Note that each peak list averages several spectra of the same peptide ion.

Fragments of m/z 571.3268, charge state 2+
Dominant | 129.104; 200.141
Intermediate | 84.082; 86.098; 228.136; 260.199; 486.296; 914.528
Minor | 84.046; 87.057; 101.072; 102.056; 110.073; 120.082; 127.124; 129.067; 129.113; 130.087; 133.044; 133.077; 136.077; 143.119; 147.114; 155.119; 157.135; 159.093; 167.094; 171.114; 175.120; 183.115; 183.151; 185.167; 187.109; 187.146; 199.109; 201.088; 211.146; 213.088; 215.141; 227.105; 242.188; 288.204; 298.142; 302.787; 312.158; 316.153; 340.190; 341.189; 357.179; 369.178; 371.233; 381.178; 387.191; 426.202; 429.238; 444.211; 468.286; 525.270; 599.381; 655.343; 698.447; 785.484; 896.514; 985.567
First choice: [Carbamidomethyl]-VAESVIPEIK
Confidence: very strong
Modifications: carbamidomethylation on the N-terminus
Calculated monoisotopic mass: 1140.6390 Da
Share of listed intensity explained: 82%
Order not fixed by the main ion series: P7-E8
Matched peaks: a1+ at 129.104, a2+ at 200.141, y4+ at 486.296, immonium L/I at 86.098, b2+ at 228.136, immonium K-NH3 at 84.082, y2+ at 260.199, y8+ at 914.528, internal IPE at 340.190, internal PE at 227.105, y7+ at 785.484, y9+ at 985.567, y5+ at 599.381, b3+ at 357.179, y1+ at 147.114, b4-H2O+ at 426.202, immonium E-H2O at 84.046, immonium E at 102.056, internal ESV at 316.153, b5-H2O+ at 525.270, internal ESV-H2O at 298.142, y1-NH3+ at 130.087, y6+ at 698.447, b4+ at 444.211, internal ESVI at 429.238, y8-H2O+ at 896.514, internal PE-CO at 199.109, y4-H2O+ at 468.286, internal IPE iso1 at 341.189, internal IP-CO at 183.151, internal AE at 201.088, y2-H2O+ at 242.188, internal AESV at 387.191, internal SV at 187.109, internal IP at 211.146, y3-H2O+ at 371.233

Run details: Organism of origin: Escherichia coli. Fragmentation by HCD.